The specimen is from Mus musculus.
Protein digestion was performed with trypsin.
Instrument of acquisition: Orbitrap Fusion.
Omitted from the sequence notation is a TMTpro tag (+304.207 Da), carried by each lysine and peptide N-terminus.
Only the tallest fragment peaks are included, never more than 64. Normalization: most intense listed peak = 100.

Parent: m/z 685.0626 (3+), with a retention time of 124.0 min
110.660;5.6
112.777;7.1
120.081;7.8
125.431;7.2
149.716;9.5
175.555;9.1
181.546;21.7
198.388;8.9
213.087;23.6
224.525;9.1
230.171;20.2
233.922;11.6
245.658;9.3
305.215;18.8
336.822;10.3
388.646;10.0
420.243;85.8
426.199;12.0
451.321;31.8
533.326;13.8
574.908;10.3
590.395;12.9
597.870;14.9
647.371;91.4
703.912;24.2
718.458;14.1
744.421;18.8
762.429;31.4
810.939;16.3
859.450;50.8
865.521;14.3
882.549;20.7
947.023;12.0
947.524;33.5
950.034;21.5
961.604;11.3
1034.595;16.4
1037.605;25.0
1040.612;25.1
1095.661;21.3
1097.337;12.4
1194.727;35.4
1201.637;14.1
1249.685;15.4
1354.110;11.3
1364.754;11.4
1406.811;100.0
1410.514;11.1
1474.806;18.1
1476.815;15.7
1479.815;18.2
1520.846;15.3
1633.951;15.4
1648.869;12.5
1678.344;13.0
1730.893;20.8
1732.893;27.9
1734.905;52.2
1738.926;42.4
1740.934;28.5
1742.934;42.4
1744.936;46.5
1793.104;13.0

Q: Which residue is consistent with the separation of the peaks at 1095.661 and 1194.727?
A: A gap of 99.066 fits valine (V), residue mass 99.068.

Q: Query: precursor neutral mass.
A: In daltons, 2052.166, from (m/z − 1.00728) × 3.

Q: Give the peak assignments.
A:
451.32 y(1)+
882.55 y(4)+
1095.66 y(6)+
1194.73 y(7)+
597.87 y(7)++
1406.81 y(9)+
703.91 y(9)++
1520.85 y(10)+
1633.95 y(11)+
420.24 b(1)+
533.33 b(2)+
647.37 b(3)+
744.42 b(4)+
859.45 b(5)+
590.40 y(2)-NH3+
718.46 y(3)-NH3+
865.52 y(4)-NH3+
213.09 internal PD
426.20 internal NPDV
120.08 imm. F
305.22 intact tag

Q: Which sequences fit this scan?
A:
- DLNPDVNVFQRK | 0.99

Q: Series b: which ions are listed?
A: b1, b2, b3, b4 and b5.

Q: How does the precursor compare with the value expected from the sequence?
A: The computed m/z is 685.0610; the error is therefore +2.3 ppm.

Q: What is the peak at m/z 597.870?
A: m/z 597.870 = y(7)++; the last 7 residues (VNVFQRK), charge 2+.

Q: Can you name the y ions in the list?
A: y1, y4, y6, y7, y9, y10 and y11.